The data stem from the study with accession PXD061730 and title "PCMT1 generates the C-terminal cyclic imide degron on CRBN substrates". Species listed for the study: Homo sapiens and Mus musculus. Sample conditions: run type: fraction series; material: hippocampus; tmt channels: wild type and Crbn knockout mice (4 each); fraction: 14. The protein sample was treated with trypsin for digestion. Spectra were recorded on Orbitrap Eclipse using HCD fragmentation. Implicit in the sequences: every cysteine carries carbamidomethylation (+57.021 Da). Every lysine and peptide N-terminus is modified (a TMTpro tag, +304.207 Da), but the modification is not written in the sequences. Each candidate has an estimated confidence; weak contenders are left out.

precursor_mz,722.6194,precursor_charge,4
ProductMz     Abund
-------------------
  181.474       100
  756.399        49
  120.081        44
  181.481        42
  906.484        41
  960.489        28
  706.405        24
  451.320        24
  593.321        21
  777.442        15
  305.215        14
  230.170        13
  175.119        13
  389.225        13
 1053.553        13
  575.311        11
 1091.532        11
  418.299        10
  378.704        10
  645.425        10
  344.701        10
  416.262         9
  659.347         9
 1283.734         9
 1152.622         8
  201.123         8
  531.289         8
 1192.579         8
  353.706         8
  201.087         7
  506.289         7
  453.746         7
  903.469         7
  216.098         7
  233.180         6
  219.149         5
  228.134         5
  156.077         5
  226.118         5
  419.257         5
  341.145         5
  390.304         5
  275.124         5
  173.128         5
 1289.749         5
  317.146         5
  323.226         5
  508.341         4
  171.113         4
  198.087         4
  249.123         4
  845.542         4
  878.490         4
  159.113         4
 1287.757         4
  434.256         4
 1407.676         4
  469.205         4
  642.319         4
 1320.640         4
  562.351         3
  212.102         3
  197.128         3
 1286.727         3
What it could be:
  NSSLAEFVQSLSQTMGFPQDQIR, almost certain, 99%
Cleavages seen: 19 of 22
Observed mass: 2886.448 Da
Peak assignments:
y1 175.119
y3 416.262
y4 531.289
y5 659.347
y6 756.399
y6++ 378.704
y7 903.469
y8 960.489
y9 1091.532
y10 1192.579
y11 1320.640
y12 1407.676
b1 419.257
b2 506.289
b3 593.321
b4 706.405
b5 777.442
b6 906.484
b7 1053.553
b8 1152.622
y5-NH3 642.319
b3-H2O 575.311
a6 878.490
int SL-CO 173.128
int QS-H2O 198.087
int AE 201.087
int SL 201.123
int QS 216.098
int PQ 226.118
int VQ 228.134
int SQT 317.146
int PQD 341.145
int PQDQ 469.205
Imm-F 120.081
whole tag 305.215